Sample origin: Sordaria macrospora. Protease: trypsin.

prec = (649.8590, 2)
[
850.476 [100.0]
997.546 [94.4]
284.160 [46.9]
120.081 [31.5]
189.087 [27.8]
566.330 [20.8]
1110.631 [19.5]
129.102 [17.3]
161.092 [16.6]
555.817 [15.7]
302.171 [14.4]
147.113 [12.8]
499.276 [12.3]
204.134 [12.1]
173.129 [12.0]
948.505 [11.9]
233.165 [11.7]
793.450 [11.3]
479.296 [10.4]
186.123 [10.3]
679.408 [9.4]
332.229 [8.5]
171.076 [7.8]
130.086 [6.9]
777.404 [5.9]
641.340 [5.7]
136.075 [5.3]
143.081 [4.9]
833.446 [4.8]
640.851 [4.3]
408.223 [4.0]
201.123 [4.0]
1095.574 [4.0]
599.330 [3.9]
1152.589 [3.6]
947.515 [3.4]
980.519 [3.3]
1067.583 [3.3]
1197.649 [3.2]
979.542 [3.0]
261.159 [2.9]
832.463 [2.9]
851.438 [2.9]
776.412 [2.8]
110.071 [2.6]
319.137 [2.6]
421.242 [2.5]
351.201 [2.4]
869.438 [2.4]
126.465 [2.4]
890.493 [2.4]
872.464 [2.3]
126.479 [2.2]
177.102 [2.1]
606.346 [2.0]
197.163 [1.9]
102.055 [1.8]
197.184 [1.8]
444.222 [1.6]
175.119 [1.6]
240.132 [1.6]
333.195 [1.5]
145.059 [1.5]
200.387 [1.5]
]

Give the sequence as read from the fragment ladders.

The precursor appears at m/z 649.8590 with charge 2+; its neutral mass is 1297.703 Da.

y series from the C-terminal end, starting value H2O + H+ (19.018):
y1 147.113: +128.095 = K
y3 332.229: +185.116 = possibly G + K
y4 479.296: +147.067 = F
y5 566.330: +87.034 = S
y6 679.408: +113.078 = L/I
y7 793.450: +114.042 = N
y8 850.476: +57.026 = G
y9 997.546: +147.070 = F
y10 1110.631: +113.085 = L/I
y11 1197.649: +87.018 = S
Last y ion to whole peptide (MH+): 101.06 = T

Series: b; read from: N-terminus; start: a proton (1.007):
b2 189.087: +188.080 = possibly G + M, or S + T
b3 302.171: +113.084 = L/I
b 1152.589: +850.418 = an open gap
Going from the last b ion to the whole peptide (MH+ minus water): 128.11 = K

What the steps support is TSLFGNLSF[gap 185.116]K; they leave the rest open. L stands for leucine or isoleucine, which have the same mass.

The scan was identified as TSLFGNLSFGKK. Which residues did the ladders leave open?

185.116: GK, 185.116 by calculation
Its calculated mass is 1297.703 Da, and the precursor gives 1297.703.

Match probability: 0.95
Labelled peaks: 120.081 [imm(F)]; 129.102 [y(1)-H2O]; 130.086 [y(1)-NH3]; 147.113 [y(1)]; 161.092 [a(2)]; 171.076 [b(2)-H2O]; 173.129 [internal SL-CO]; 186.123 [internal GK]; 189.087 [b(2)]; 201.123 [internal SL]; 233.165 [internal LF-CO]; 261.159 [internal LF]; 284.160 [b(3)-H2O]; 302.171 [b(3)]; 319.137 [internal FGN]; 332.229 [y(3)]; 479.296 [y(4)]; 499.276 [y(9)^2]; 555.817 [y(10)^2]; 566.330 [y(5)]; 599.330 [y(11)^2]; 640.851 [prec-H2O^2]; 641.340 [prec-NH3^2]; 679.408 [y(6)]; 793.450 [y(7)]; 832.463 [y(8)-H2O]; 833.446 [y(8)-NH3]; 850.476 [y(8)]; 979.542 [y(9)-H2O]; 980.519 [y(9)-NH3]; 997.546 [y(9)]; 1110.631 [y(10)]; 1152.589 [b(11)]; 1197.649 [y(11)]